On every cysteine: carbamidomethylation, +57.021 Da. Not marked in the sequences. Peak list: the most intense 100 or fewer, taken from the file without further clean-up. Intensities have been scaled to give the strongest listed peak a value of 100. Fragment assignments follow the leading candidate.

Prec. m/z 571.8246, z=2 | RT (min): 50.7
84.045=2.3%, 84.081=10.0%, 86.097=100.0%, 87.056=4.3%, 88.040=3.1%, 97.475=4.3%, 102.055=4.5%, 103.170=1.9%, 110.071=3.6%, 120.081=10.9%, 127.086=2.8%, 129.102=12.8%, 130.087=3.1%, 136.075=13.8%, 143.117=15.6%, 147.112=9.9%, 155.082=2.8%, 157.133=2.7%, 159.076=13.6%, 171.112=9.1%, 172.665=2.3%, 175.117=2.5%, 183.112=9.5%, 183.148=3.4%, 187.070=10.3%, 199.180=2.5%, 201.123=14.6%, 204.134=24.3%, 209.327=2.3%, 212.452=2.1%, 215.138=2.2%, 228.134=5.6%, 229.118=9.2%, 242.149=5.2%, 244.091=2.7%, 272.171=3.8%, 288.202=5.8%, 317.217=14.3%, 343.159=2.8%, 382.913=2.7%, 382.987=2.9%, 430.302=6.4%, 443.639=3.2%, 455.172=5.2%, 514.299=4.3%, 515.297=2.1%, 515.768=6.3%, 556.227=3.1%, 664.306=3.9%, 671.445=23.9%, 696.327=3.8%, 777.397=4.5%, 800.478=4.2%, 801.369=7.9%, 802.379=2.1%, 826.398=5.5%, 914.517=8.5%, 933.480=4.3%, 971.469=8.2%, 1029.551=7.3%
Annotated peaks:
84.045 → Imm-E-H2O
84.081 → Imm-K-NH3
86.097 → Imm-L/I
87.056 → Imm-N
88.040 → Imm-D
102.055 → Imm-E
129.102 → y1-H2O
130.087 → y1-NH3
143.117 → internal IG-CO
147.112 → y1
171.112 → internal IG
201.123 → a2
204.134 → y2
229.118 → b2
242.149 → internal LQ
244.091 → internal NE
317.217 → y3
343.159 → b3
430.302 → y4
455.172 → b4-NH3
671.445 → y6
696.327 → b6-NH3
800.478 → y7
914.517 → y8
1029.551 → y9
Putative IDs:
  LDNELQIIGK | 0.99
Modifications: none
Formula: C50H87N13O17
Theoretical neutral mass: 1141.6343 Da
Precursor mass error: +0.3 ppm
Intensity explained: 64%
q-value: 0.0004

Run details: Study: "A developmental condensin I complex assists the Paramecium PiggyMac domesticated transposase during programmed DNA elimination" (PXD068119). This sample is of Paramecium tetraurelia origin. Protease used: trypsin. Mass spectrometer used: timsTOF Pro 2.